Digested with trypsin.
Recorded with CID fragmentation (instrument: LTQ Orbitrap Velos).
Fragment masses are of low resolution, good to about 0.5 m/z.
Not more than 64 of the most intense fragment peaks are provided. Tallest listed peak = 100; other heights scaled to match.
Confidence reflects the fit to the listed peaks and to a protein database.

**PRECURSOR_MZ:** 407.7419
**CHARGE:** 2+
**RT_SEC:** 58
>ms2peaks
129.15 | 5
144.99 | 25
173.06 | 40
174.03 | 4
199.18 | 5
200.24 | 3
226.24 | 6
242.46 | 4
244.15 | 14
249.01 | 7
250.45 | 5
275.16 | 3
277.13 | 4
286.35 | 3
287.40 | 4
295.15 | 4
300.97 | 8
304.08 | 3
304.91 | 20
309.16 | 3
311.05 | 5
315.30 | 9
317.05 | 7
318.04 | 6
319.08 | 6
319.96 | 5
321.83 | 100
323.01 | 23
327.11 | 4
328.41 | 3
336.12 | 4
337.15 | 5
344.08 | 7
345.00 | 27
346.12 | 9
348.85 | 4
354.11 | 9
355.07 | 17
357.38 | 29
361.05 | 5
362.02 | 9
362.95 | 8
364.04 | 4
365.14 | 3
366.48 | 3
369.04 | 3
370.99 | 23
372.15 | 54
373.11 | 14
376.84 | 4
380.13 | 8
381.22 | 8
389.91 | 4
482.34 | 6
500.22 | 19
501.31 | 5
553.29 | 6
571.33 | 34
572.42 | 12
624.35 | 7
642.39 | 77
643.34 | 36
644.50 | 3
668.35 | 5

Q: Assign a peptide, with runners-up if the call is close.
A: TAAAKPAGK [0.99]

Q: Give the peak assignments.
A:
144.99 a2
173.06 b2
244.15 b3
275.16 y3
321.83 y7 2+
357.38 y8 2+
372.15 y4
373.11 y4 13C
500.22 y5
501.31 y5 13C
571.33 y6
572.42 y6 13C
642.39 y7
643.34 y7 13C
668.35 b8